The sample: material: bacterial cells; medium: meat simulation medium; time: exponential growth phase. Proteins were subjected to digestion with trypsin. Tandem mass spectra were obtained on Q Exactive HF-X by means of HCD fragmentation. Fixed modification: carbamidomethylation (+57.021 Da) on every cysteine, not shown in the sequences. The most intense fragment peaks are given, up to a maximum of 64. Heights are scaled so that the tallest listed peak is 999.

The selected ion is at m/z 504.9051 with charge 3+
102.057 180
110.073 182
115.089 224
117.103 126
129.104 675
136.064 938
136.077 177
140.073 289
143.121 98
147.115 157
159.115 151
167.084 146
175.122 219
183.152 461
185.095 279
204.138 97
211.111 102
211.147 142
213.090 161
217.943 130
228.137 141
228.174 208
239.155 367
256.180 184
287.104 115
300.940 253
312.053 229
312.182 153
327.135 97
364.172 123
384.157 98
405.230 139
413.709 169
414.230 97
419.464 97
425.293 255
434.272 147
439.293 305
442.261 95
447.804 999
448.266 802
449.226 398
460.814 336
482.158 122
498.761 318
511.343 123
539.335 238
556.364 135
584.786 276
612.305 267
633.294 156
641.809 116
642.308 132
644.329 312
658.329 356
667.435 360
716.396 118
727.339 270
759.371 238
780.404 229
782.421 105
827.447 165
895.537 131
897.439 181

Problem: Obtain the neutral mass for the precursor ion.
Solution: 1511.693 Da, the result of (m/z minus 1.00728) times 3.

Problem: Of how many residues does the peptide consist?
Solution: 13 residues.

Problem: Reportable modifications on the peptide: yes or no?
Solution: None.

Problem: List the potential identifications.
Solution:
  ETNGDVAVDHYHR	99%

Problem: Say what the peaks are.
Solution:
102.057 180 a1
110.073 182 imm H
115.089 224 ?
117.103 126 ?
129.104 675 ?
136.064 938 ?
136.077 177 imm Y
140.073 289 ?
143.121 98 ?
147.115 157 ?
159.115 151 ?
167.084 146 ?
175.122 219 y1
183.152 461 ?
185.095 279 ?
204.138 97 ?
211.111 102 ?
211.147 142 ?
213.090 161 b2-H2O
217.943 130 ?
228.137 141 ?
228.174 208 ?
239.155 367 ?
256.180 184 ?
287.104 115 internal-NGD
300.940 253 ?
312.053 229 ?
312.182 153 y2
327.135 97 b3-H2O
364.172 123 y5²⁺
384.157 98 b4-H2O
405.230 139 ?
413.709 169 y6²⁺
414.230 97 ?
419.464 97 ?
425.293 255 ?
434.272 147 ?
439.293 305 ?
442.261 95 ?
447.804 999 ?
448.266 802 ?
449.226 398 y7²⁺
460.814 336 ?
482.158 122 ?
498.761 318 y8²⁺
511.343 123 ?
539.335 238 ?
556.364 135 ?
584.786 276 y10²⁺
612.305 267 y4
633.294 156 y11-NH3²⁺
641.809 116 y11²⁺
642.308 132 y11²⁺+i
644.329 312 ?
658.329 356 ?
667.435 360 ?
716.396 118 ?
727.339 270 y5
759.371 238 ?
780.404 229 ?
782.421 105 ?
827.447 165 ?
895.537 131 ?
897.439 181 y7

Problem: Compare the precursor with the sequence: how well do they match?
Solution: The expected m/z is 504.8990, making the error +12.0 ppm.

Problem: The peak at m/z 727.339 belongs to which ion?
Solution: The ion y5 gives the peak at m/z 727.339; it corresponds to the last 5 residues (DHYHR), charge 1+.

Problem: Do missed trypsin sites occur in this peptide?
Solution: No, none.

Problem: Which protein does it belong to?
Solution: Aryl-phospho-beta-d-glucosidase (bglC, A0A1D2LN51, Brochothrix thermosphacta), residues 51 to 63.